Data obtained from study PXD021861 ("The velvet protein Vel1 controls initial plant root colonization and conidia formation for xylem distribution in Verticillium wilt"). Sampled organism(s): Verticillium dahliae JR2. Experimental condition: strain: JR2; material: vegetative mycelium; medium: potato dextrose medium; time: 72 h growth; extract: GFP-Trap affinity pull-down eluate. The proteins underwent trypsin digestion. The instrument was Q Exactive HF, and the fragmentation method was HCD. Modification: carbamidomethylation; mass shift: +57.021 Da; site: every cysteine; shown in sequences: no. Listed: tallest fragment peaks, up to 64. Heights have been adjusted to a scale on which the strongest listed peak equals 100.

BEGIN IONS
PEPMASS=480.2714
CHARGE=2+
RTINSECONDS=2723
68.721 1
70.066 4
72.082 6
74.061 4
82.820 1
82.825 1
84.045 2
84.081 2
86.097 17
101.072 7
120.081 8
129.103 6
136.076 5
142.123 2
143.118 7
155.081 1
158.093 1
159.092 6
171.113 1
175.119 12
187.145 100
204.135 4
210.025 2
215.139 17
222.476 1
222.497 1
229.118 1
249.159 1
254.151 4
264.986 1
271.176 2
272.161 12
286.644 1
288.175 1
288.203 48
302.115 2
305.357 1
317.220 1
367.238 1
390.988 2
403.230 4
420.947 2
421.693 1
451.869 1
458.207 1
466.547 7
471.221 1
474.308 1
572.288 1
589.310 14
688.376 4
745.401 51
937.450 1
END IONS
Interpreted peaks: y1 +R 175.119; y2 +L 288.203; y3 +D 403.230; y4 +W 589.310; y5 +V 688.376; y6 +G 745.401; b2 +TL 215.139; b3 +G 272.161; y1-NH3 158.093; y2-NH3 271.176; y4-NH3 572.288; y4-NH3++ 286.644; b3-H2O 254.151; a1 74.061; a2 187.145; int LG-CO 143.118; int LG 171.113; int DL 229.118; int WD 302.115; int GVWD 458.207; imm. V 72.082; imm. L/I 86.097; imm. W 159.092
Leading candidate: TLGVWDLR, 0.99
Elemental formula: C44H70N12O12 | Theoretical neutral mass: 958.5236 Da | Precursor mass error: +4.8 ppm | Order not fixed by the main ion series: T1-L2